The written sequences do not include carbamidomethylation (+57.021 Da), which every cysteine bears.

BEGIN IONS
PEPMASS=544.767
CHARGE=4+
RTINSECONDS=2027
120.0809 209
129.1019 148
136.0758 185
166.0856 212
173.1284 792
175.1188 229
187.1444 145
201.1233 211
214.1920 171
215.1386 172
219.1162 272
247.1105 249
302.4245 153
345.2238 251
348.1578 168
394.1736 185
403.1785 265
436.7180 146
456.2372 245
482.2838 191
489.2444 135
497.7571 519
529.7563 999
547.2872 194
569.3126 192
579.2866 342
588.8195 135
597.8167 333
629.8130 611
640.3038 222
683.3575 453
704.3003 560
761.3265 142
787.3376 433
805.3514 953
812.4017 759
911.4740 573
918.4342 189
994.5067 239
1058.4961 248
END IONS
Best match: M(+15.99)RPSTDTITVM(+15.99)VENSHGLR (confidence 99%)
PTMs: oxidation on M1 and oxidation on M11
Explained intensity: 87%
Cleavages seen: 12 of 18
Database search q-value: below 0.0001
Residues the ladder does not order: M1-D6, G17-L18
Matched peaks: 175.1188 = y1+ | 345.2238 = y3+ | 482.2838 = y4+ | 569.3126 = y5+ | 683.3575 = y6+ | 812.4017 = y7+ | 911.4740 = y8+ | 456.2372 = y8++ | 1058.4961 = y9+ | 529.7563 = y9++ | 579.2866 = y10++ | 629.8130 = y11++ | 704.3003 = b6+ | 805.3514 = b7+ | 403.1785 = b7++ | 918.4342 = b8+ | 994.5067 = y9-CH4SO+ | 497.7571 = y9-CH4SO++ | 547.2872 = y10-CH4SO++ | 597.8167 = y11-CH4SO++ | 640.3038 = b6-CH4SO+ | 787.3376 = b7-H2O+ | 394.1736 = b7-H2O++ | 173.1284 = TV-CO internal | 187.1444 = TI-CO internal | 201.1233 = TV internal | 215.1386 = TI internal | 219.1162 = VM(+15.99)-CO internal | 247.1105 = VM(+15.99) internal | 348.1578 = TVM(+15.99) internal

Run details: Biological source: Homo sapiens. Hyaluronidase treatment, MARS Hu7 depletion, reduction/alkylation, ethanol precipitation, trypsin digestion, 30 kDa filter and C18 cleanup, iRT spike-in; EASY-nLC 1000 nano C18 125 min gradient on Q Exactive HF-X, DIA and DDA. Sample details: material: synovial fluid; clinical group: knee osteoarthritis. Protease used: trypsin. Acquisition details: instrument Q Exactive HF-X, fragmentation HCD.